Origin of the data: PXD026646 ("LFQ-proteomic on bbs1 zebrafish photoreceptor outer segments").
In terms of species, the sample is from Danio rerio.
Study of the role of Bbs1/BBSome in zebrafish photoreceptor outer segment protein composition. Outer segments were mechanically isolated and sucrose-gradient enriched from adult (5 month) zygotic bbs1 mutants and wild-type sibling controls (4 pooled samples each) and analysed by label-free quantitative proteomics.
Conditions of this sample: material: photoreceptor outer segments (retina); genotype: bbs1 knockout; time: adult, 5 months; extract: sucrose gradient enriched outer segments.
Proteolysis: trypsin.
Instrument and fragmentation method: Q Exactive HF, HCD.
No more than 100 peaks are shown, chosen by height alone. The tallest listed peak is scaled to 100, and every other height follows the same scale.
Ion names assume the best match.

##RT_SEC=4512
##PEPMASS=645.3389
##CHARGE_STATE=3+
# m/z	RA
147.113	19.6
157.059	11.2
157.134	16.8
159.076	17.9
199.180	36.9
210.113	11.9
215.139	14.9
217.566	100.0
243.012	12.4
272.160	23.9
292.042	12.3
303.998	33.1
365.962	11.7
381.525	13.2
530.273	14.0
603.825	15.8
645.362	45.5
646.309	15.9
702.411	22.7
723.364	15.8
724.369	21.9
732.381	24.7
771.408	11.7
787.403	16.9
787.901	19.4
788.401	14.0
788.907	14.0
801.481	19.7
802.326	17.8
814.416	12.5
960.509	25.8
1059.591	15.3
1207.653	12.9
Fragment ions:
147.11 → y1
159.08 → b2
272.16 → b3
603.83 → y10++
723.36 → y12-H2O++
732.38 → y12++
787.40 → y13-H2O++
787.90 → y13-NH3++
788.40 → y13-NH3++ isotope
788.91 → y13-NH3++ 2nd isotope
960.51 → y8
1059.59 → y9
Candidate sequences:
1) SALAQQEFVDTHLYLAK - 90%
Mods: none; Molecular formula: C88H136N22O27; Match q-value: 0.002; Protein: Tetratricopeptide repeat protein 8 isoform X1 (ttc8, A0AC58HNR5); Position in protein: 255-271; Precursor neutral mass: 1932.995 Da; Stretches of unproven order: S1-A2, A4-Q5, Q6-E7, D10-A16